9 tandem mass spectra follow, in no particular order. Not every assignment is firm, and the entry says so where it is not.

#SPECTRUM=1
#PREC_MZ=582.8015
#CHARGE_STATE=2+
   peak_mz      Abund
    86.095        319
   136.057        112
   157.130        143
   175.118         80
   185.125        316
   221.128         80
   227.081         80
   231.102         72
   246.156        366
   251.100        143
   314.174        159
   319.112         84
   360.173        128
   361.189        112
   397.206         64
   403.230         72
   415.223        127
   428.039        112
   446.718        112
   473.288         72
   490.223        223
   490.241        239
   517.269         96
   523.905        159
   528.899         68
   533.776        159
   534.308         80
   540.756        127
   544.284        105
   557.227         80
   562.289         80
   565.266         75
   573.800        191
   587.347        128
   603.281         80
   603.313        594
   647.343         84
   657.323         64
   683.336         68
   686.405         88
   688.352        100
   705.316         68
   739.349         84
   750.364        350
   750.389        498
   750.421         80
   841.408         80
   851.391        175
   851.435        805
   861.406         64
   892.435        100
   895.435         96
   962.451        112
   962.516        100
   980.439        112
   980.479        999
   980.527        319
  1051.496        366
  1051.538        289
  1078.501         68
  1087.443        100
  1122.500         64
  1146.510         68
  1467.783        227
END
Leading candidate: IAETFLEDAR (99%)
Calculated monoisotopic mass: 1163.5823 Da
Cleavages seen: 9 of 9
Neutral mass: 1163.588 Da
Ion assignments: 175.118 [y1+], 246.156 [y2+], 361.189 [y3+], 490.223 [y4+], 603.313 [y5+], 750.389 [y6+], 851.435 [y7+], 980.479 [y8+], 1051.496 [y9+], 185.125 [b2+], 314.174 [b3+], 415.223 [b4+], 562.289 [b5+], 962.451 [y8-H2O+], 397.206 [b4-H2O+], 544.284 [b5-H2O+], 573.800 [precursor-H2O++], 86.095 [imm. L/I]

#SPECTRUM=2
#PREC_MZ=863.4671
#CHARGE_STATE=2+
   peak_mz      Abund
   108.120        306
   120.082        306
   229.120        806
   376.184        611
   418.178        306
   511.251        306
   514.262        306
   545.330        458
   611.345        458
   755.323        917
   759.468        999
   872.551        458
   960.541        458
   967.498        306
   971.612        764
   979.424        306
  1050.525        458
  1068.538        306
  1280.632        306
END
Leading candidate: [+28.0313]-AEFYSEVLTIVVDGK[+28.0313] (90%)
Calculated monoisotopic mass: 1724.9237 Da
Cleavages seen: 7 of 14
Neutral mass: 1724.920 Da
Ion assignments: 545.330 [y5+], 759.468 [y7+], 872.551 [y8+], 971.612 [y9+], 229.120 [b2+], 376.184 [b3+], 755.323 [b6+], 1068.538 [b9+], 1050.525 [b9-H2O+], 120.082 [imm. F]

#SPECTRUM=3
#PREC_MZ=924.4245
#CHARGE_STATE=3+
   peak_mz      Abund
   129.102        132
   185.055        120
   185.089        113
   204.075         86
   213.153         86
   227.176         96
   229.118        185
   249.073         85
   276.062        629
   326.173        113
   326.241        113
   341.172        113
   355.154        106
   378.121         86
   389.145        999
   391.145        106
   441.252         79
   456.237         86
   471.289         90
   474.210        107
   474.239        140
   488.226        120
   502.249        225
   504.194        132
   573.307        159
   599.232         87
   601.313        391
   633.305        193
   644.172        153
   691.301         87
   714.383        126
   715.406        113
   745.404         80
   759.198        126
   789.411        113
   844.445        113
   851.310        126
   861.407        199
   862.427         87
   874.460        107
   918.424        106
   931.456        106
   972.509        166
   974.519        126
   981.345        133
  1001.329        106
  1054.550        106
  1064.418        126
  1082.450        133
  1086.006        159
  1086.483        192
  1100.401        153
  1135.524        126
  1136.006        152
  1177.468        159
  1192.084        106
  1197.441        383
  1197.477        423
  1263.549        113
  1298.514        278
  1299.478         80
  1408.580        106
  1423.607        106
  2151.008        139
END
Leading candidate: C[+57.0215]DLLVIKPDQYQTPVELDDEEDD + a sodium ion in place of a proton (+21.982 Da) (site open) (90%)
Neutral mass: 2770.252 Da
Ion assignments: 249.073 [y2+], 378.121 [y3+], 644.172 [y5+], 759.198 [y6+], 1001.329 [y8+], 1100.401 [y9+], 1197.441 [y10+], 1298.514 [y11+], 1135.524 [y19++], 276.062 [b2+], 389.145 [b3+], 601.313 [b5+], 714.383 [b6+], 1054.550 [b9+], 573.307 [a5+], 918.424 [precursor-H2O+++], 326.173 [internal PVE]

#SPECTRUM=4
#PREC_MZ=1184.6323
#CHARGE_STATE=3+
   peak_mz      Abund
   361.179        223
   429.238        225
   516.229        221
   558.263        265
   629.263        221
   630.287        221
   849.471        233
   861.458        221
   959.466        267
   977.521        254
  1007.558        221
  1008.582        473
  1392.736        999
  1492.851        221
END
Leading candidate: NIPVGSTVHNVEM[+15.9949]KPGKGGQLARSAGTYVQ[+0.9840]IVAR (45%)
Neutral mass: 3550.875 Da
Ion assignments: 849.471 [y7+], 1007.558 [y9+], 1392.736 [y13+]

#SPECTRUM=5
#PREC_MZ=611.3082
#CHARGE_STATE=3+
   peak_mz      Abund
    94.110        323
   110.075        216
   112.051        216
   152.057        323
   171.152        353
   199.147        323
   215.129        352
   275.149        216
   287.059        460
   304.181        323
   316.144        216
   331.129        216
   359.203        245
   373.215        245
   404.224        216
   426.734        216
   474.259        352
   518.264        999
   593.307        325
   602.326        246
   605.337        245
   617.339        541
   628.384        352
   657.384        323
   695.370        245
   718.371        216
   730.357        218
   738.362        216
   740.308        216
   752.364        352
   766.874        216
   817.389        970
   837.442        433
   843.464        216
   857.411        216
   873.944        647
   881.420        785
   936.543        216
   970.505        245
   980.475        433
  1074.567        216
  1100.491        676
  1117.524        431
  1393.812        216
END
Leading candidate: [+28.0313]-GITINTSHVEYDTPTR (90%)
Calculated monoisotopic mass: 1830.9112 Da
Cleavages seen: 8 of 15
Neutral mass: 1830.903 Da
Ion assignments: 373.215 [y3+], 474.259 [y4+], 752.364 [y6+], 980.475 [y8+], 1117.524 [y9+], 766.874 [y13++], 817.389 [y14++], 873.944 [y15++], 199.147 [b2+], 426.734 [b8++], 730.357 [b13++], 1100.491 [y9-NH3+], 171.152 [a2+]

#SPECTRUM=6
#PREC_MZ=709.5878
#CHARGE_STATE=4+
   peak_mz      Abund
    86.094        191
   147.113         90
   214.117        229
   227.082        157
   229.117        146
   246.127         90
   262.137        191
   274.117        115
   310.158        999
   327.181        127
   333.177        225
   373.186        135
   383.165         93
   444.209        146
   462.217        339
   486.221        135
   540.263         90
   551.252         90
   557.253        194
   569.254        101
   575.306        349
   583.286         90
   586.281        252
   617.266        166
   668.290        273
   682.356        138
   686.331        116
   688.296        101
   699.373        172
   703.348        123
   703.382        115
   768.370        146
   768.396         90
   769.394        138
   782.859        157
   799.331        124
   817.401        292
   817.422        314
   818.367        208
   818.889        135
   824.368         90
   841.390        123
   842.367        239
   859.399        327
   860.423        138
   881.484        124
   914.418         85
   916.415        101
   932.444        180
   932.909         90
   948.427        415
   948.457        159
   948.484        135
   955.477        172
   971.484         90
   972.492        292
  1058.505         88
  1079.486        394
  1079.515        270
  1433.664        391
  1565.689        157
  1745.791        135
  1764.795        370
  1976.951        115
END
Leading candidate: VNVGDTLC[+57.0215]IVEAMK[+226.0776]MMNQIEADK (90%)
Calculated monoisotopic mass: 2834.3145 Da
Cleavages seen: 18 of 22
Neutral mass: 2834.322 Da
Ion assignments: 147.113 [y1+], 262.137 [y2+], 333.177 [y3+], 462.217 [y4+], 575.306 [y5+], 703.348 [y6+], 817.401 [y7+], 948.457 [y8+], 1079.486 [y9+], 1433.664 [y10+], 782.859 [y11++], 818.367 [y12++], 1764.795 [y13+], 932.444 [y14++], 1976.951 [y15+], 214.117 [b2+], 586.281 [b6+], 699.373 [b7+], 859.399 [b8+], 972.492 [b9+], 444.209 [y4-H2O+], 686.331 [y6-NH3+], 569.254 [b6-NH3+], 841.390 [b8-H2O+], 842.367 [b8-NH3+], 229.117 [internal VE], 486.221 [internal MK[+226.0776]], 617.266 [internal MK[+226.0776]M], 688.296 [internal AMK[+226.0776]M], 86.094 [imm. L/I]

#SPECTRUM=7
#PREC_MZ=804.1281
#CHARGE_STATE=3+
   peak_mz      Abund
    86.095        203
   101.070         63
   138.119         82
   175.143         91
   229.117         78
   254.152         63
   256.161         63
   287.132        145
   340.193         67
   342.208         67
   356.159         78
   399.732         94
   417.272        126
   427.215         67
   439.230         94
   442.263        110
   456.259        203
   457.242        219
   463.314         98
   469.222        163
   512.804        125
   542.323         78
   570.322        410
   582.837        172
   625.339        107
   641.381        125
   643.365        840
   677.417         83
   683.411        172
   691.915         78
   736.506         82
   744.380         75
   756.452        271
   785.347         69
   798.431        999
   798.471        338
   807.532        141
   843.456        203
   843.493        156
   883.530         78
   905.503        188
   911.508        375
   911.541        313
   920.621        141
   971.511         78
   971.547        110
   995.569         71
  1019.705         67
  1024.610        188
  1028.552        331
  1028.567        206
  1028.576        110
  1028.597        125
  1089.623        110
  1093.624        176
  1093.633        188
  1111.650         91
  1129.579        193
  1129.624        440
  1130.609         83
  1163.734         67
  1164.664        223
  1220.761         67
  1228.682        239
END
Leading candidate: [+28.0313]-AGVSNLLDILSAVTGQSIPELEK[+28.0313] (90%)
Calculated monoisotopic mass: 2409.3367 Da
Cleavages seen: 17 of 22
Neutral mass: 2409.362 Da
Ion assignments: 175.143 [y1+], 417.272 [y3+], 643.365 [y5+], 756.452 [y6+], 843.493 [y7+], 971.547 [y8+], 1028.567 [y9+], 1129.624 [y10+], 1228.682 [y11+], 256.161 [b3+], 457.242 [b5+], 570.322 [b6+], 683.411 [b7+], 798.431 [b8+], 911.508 [b9+], 1024.610 [b10+], 1111.650 [b11+], 439.230 [b5-H2O+], 1093.624 [b11-H2O+], 1164.664 [b12-H2O+], 883.530 [a9+], 229.117 [internal LD], 86.095 [imm. L/I], 101.070 [imm. Q]

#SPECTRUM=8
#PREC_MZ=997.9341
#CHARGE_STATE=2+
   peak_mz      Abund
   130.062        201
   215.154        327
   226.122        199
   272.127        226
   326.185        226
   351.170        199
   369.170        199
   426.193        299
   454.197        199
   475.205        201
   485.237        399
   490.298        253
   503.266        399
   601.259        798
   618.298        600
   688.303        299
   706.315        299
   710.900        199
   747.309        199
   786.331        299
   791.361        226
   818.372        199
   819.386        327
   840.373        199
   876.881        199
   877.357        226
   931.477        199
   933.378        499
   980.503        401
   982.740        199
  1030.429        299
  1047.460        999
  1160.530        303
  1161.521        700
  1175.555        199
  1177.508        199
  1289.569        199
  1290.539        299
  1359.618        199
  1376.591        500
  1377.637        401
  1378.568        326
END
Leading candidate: EIGN[+0.9840]GFSELNDAEDQAER (85%)
Calculated monoisotopic mass: 1993.8501 Da
Cleavages seen: 9 of 17
Neutral mass: 1993.854 Da
Ion assignments: 503.266 [y4+], 618.298 [y5+], 818.372 [y7+], 933.378 [y8+], 1047.460 [y9+], 1160.530 [y10+], 1289.569 [y11+], 1376.591 [y12+], 876.881 [y16++], 706.315 [b7+], 1177.508 [b11+], 1030.429 [y9-NH3+], 454.197 [b5-H2O+], 601.259 [b6-H2O+], 688.303 [b7-H2O+]

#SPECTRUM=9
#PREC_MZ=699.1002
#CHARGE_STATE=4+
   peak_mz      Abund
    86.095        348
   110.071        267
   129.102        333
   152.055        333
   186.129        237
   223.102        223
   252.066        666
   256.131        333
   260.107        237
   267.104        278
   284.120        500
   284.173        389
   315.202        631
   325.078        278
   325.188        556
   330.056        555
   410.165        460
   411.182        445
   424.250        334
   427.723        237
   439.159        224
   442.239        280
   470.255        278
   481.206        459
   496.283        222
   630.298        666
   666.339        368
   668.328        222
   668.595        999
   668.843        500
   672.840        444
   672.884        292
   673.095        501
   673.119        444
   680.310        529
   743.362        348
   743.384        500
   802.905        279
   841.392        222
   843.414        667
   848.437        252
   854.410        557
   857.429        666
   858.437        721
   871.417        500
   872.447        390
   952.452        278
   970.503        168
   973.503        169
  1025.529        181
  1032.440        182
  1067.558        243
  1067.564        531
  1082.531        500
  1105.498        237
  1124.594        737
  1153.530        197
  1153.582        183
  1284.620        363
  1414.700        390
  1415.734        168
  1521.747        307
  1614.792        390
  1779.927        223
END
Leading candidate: [+57.0215]-MEAAGKPTDKPNLVC[+57.0215]GPVQIC[+57.0215]WHK (35%)
Neutral mass: 2792.372 Da
Ion assignments: 284.173 [y2+], 470.255 [y3+], 630.298 [y4+], 743.362 [y5+], 871.417 [y6+], 970.503 [y7+], 1067.558 [y8+], 1124.594 [y9+], 1284.620 [y10+], 854.410 [y14++], 843.414 [b8+], 1082.531 [b20++], 129.102 [y1-H2O+], 1153.582 [b21-H2O++], 86.095 [imm. L/I], 110.071 [imm. H]

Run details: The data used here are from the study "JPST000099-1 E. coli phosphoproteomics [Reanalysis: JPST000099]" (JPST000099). Sampled organism(s): Escherichia coli. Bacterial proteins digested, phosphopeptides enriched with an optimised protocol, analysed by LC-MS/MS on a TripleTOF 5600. Proteins were subjected to digestion with trypsin. The instrument used was TripleTOF 5600.